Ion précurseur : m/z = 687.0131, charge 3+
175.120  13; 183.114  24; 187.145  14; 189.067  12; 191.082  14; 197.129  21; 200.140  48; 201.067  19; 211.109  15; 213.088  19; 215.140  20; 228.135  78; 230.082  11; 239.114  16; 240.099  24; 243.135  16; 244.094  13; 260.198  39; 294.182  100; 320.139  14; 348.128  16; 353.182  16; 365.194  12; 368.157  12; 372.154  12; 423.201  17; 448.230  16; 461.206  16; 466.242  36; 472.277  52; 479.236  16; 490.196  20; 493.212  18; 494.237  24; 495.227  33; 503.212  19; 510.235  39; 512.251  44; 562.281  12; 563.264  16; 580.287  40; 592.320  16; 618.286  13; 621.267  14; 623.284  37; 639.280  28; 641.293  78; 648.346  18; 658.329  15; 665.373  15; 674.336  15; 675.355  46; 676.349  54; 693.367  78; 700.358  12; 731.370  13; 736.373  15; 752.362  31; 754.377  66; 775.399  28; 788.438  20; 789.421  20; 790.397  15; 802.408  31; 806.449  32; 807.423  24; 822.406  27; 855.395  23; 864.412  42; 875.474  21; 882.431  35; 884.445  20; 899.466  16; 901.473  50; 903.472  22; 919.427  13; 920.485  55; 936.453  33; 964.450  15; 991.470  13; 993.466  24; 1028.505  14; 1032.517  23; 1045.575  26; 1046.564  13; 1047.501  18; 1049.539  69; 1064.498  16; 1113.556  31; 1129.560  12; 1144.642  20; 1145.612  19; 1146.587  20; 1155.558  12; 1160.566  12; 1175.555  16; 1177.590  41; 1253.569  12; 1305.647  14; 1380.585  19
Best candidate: INLNHTLNEQQIEW(diox)FK
How sure: probable, 85%
Modifications: dioxidation on W14 | Precursor mass error: +0.2 ppm | Explained intensity: 55% | Backbone bonds with an ion: 11 of 15 | Precursor neutral mass: 2058.017 Da | Order not shown by the fragments: I1-N2, L3-H5, F15-K16
Fragment annotation: 187.145 [internal-TL-CO]; 197.129 [internal-TL-H2O]; 200.140 [a2]; 211.109 [b2-NH3]; 215.140 [internal-TL]; 228.135 [b2]; 239.114 [internal-HT]; 243.135 [internal-IE]; 244.094 [internal-NE]; 294.182 [y2]; 365.194 [internal-LNH]; 372.154 [internal-NEQ]; 461.206 [internal-IEW(diox)]; 466.242 [internal-LNHT]; 479.236 [internal-NLNH]; 494.237 [y3-H2O]; 495.227 [y3-NH3]; 512.251 [y3]; 580.287 [b10-H2O²⁺]; 592.320 [b5]; 618.286 [y9-H2O²⁺]; 623.284 [y4-H2O]; 641.293 [y4]; 665.373 [a6]; 675.355 [b6-H2O]; 676.349 [b6-NH3]; 693.367 [b6]; 736.373 [y5-H2O]; 754.377 [y5]; 788.438 [b7-H2O]; 789.421 [b7-NH3]; 806.449 [b7]; 864.412 [y6-H2O]; 882.431 [y6]; 903.472 [b8-NH3]; 920.485 [b8]; 964.450 [y15-H2O²⁺]; 993.466 [y7-NH3]; 1032.517 [b9-NH3]; 1049.539 [b9]; 1160.566 [b10-NH3]; 1177.590 [b10]; 1253.569 [y9]; 1305.647 [b11]

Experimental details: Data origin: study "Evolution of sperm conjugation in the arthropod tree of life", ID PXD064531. The sample: organism: Cuerna striata; material: spermatostyles (pooled from several males); extract: SDS-PAGE gel slice, in-gel tryptic digest; fraction: gel slice 3. Digested with trypsin. Instrument = Orbitrap Fusion Lumos.